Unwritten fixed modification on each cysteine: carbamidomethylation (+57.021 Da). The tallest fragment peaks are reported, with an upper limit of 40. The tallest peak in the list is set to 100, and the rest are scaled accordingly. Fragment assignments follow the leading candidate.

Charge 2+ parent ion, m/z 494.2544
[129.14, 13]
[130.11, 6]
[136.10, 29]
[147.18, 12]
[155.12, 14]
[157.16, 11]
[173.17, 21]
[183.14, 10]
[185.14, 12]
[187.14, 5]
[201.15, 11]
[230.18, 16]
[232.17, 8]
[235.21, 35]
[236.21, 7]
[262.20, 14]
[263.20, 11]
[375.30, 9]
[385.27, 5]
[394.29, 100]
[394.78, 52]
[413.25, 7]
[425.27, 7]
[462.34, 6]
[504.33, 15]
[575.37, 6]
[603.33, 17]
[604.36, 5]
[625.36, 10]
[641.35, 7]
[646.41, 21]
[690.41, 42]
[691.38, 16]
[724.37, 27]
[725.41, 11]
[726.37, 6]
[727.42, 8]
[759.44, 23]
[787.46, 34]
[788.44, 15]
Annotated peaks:
- 147.18: y1 +K
- 262.20: y2 +D
- 375.30: y3 +L
- 504.33: y4 +E
- 603.33: y5 +V
- 690.41: y6 +S
- 787.46: y7 +P
- 394.29: y7++
- 201.15: b2 +EA
- 385.27: b4 +PS
- 726.37: b7 +VEL
- 129.14: y1-H2O
- 183.14: b2-H2O
- 173.17: a2
- 604.36: y5 isotope
- 691.38: y6 isotope
- 788.44: y7 isotope
First choice: EAPSVELDK (99%)
Modifications: none | Chemical formula: C42H70N10O17 | Explained intensity: 51% | Bond coverage: 7 of 8 | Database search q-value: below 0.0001 | Protein: 3-isopropylmalate dehydratase large subunit (leuC, A9A5B7) | Neutral mass: 986.494 Da

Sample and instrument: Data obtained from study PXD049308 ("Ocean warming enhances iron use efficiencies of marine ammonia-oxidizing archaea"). The sample under study is from Nitrosopumilus maritimus SCM1. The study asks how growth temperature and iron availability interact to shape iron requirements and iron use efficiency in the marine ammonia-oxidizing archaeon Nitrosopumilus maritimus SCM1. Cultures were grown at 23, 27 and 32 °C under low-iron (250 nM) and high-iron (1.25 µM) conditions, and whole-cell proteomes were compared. Conditions of this sample: strain: SCM1; material: whole cells; medium: trace metal clean medium with 1 mM ammonia. Digest: trypsin. Measured on Orbitrap Fusion. Expect fragment mass errors of up to 0.5 m/z.